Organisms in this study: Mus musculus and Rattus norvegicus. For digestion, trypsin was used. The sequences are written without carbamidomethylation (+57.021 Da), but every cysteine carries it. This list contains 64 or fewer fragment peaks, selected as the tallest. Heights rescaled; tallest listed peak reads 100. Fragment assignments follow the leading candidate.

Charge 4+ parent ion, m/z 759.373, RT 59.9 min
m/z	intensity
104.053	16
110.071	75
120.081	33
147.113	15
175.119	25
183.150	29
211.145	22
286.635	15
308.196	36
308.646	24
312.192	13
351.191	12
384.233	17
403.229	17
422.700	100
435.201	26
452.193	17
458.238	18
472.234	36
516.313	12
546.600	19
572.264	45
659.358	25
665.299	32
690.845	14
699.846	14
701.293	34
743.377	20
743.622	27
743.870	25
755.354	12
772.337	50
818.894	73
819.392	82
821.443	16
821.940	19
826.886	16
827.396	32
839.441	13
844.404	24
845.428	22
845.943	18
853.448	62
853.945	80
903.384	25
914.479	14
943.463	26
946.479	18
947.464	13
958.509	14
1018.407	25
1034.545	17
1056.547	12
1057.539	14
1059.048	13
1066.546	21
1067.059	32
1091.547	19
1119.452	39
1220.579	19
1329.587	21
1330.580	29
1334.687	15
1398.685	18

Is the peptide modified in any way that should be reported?
Yes. To report: oxidation on M9.

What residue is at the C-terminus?
Arginine, i.e. R.

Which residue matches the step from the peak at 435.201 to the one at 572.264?
Gap of 137.063 observed, consistent with residue mass 137.059 for histidine (H).

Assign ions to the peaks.
104.053 -> imm. M, 110.071 -> imm. H, 120.081 -> imm. F, 175.119 -> y1, 183.150 -> int(PI-CO), 211.145 -> int(PI), 286.635 -> y4^2+, 308.196 -> int(PPI), 312.192 -> int(PIT), 384.233 -> b3, 435.201 -> y3, 452.193 -> y7^2+, 572.264 -> y4, 659.358 -> b5, 665.299 -> y11^2+, 690.845 -> b12-H2O^2+, 699.846 -> b12^2+, 701.293 -> y5, 743.377 -> b6-NH3, 772.337 -> y6, 818.894 -> y14^2+, 819.392 -> y14^2+ M+1, 839.441 -> b7-H2O, 853.448 -> b15^2+, 853.945 -> b15^2+ M+1, 903.384 -> y7, 914.479 -> b8, 958.509 -> b17^2+, 1018.407 -> y8, 1057.539 -> b19-H2O^2+, 1066.546 -> b19^2+, 1119.452 -> y9, 1329.587 -> y11, 1330.580 -> y11 M+1, 1334.687 -> b12-CH4SO, 1398.685 -> b12

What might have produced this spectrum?
RINFQTPGM(+15.99)LSHPPIPITDMAEHMER (confident)

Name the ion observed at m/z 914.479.
m/z 914.479 is labelled b8, which refers to the first 8 residues (RINFQTPG), charge 1+.

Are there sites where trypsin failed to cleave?
The missed-cleavage count is 1, with no cut after R1.

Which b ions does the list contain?
b3, b5, b8, b12, b15, b17 and b19.

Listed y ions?
y1, y3, y4, y5, y6, y7, y8, y9, y11 and y14.